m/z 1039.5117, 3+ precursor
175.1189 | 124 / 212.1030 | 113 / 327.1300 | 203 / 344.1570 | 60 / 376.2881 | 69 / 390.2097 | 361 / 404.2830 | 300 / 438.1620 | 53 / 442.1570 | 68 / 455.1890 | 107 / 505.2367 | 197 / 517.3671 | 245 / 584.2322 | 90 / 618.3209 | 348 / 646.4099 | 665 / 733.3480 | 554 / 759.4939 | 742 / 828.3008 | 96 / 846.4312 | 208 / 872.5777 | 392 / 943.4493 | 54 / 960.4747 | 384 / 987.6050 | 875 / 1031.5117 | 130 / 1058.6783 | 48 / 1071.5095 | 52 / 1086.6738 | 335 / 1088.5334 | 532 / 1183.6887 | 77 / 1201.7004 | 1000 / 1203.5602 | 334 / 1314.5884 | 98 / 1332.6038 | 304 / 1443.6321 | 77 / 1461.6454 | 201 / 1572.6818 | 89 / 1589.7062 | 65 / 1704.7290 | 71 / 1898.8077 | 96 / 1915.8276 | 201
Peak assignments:
mz,ion
175.12,y1
212.10,internal-PN
327.13,internal-DPN
376.29,a1
390.21,y3
404.28,b1
442.16,internal-DPND
455.19,internal-PNDQ
505.24,y4
517.37,b2
584.23,internal-PNDQE
618.32,y5
646.41,b3
733.35,y6
759.49,b4
846.43,y7
872.58,b5
943.45,y8-NH3
960.47,y8
987.61,b6
1031.51,y9
1058.68,a7
1071.51,y10-NH3
1086.67,b7
1088.53,y10
1183.69,b8-H2O
1201.70,b8
1203.56,y11
1314.59,y12-H2O
1332.60,y12
1443.63,y13-H2O
1461.65,y13
1572.68,y14-NH3
1589.71,y14
1704.73,y15
1898.81,y17-NH3
1915.83,y17
Possible peptides:
  (tmtpro)-VIELLDVDPNDQEEDGANIDLDSQR (0.99)
PTMs: a TMTpro tag on the N-terminus; Formula: C124[13C]7H211N33[15N]2O52; Calculated mass: 3115.5118 Da; Precursor error: +0.5 ppm; Share of listed intensity explained: 98%; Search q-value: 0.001; Protein's organism: Rattus norvegicus; Order not fixed by the main ion series: P9-N10, S23-Q24

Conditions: Organism of origin: Rattus norvegicus. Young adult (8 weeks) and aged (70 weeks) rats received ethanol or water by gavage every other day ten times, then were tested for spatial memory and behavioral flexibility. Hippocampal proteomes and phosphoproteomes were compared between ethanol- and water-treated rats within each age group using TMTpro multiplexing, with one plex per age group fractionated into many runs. The digest was prepared with trypsin. Which instrument? Q Exactive HF.